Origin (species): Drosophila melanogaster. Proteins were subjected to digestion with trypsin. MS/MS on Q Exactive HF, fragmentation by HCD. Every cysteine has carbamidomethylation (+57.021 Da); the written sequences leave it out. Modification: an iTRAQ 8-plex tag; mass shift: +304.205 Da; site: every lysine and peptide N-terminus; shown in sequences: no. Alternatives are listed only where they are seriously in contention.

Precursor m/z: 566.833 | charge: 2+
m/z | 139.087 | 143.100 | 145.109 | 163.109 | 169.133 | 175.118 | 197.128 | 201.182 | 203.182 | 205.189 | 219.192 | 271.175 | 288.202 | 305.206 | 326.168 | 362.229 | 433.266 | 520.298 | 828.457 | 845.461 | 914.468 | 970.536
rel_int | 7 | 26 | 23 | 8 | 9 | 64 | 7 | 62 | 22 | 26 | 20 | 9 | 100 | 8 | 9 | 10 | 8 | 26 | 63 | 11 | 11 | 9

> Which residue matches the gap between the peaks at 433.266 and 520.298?
The match is serine (S): gap 87.032, residue mass 87.032.

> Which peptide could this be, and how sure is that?
GASPVEIR
How sure: 99%
Other candidates: n/a

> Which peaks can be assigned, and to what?
169.133 is internal PV-CO | 175.118 is y1 | 197.128 is internal PV | 271.175 is y2-NH3 | 288.202 is y2 | 326.168 is internal PVE | 362.229 is b1 | 433.266 is b2 | 520.298 is b3 | 845.461 is b6

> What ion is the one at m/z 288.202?
The peak at m/z 288.202 belongs to y2, i.e. the last 2 residues (IR), charge 1+.

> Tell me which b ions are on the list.
b1, b2, b3 and b6.

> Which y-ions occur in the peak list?
y1 and y2.